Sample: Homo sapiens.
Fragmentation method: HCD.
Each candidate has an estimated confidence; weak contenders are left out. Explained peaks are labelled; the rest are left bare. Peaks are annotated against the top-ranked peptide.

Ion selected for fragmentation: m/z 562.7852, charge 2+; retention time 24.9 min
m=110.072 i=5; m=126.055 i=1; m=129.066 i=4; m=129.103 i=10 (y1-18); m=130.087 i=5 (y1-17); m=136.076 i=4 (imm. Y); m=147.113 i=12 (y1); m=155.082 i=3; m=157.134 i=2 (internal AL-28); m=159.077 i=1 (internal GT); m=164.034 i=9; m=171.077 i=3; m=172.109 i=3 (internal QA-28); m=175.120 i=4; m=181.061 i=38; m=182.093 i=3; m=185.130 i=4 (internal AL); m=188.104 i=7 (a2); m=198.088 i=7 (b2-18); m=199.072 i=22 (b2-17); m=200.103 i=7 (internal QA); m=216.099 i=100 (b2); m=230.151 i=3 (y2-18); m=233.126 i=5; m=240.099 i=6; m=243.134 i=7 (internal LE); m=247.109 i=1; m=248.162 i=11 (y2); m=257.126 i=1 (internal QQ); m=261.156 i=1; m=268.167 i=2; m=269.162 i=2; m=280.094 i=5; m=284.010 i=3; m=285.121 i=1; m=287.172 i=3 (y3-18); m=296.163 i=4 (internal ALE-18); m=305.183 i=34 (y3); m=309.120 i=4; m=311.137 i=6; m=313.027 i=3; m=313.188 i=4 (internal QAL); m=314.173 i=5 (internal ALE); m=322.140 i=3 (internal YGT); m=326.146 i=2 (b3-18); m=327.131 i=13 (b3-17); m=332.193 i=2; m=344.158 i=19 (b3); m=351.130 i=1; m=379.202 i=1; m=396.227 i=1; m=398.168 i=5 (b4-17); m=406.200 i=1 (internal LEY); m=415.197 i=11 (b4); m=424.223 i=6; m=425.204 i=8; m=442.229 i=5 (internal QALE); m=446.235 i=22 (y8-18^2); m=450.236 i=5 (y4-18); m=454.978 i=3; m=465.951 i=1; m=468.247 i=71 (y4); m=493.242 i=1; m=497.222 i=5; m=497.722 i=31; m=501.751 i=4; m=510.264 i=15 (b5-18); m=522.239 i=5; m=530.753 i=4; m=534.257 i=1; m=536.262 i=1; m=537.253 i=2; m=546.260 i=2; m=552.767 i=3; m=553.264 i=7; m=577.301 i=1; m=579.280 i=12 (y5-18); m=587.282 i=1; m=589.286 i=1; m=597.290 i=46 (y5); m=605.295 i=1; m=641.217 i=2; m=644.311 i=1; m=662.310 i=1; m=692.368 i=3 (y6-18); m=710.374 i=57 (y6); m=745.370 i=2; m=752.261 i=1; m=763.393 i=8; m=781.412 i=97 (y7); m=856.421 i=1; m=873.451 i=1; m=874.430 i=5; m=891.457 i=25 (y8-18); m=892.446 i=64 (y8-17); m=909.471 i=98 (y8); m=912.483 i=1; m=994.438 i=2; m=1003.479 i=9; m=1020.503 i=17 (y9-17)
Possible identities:
* SQQALEYGTK [very strong, 99%]
Mods: none
Elemental formula: C48H77N13O18
Precursor error: +4.3 ppm
Matched intensity: 78%
Bond coverage: 8 of 9
Protein match: Succinate--CoA ligase [ADP/GDP-forming] subunit alpha, mitochondrial (SUCLG1, P53597)
Organism: Homo sapiens
Measured neutral mass: 1123.556 Da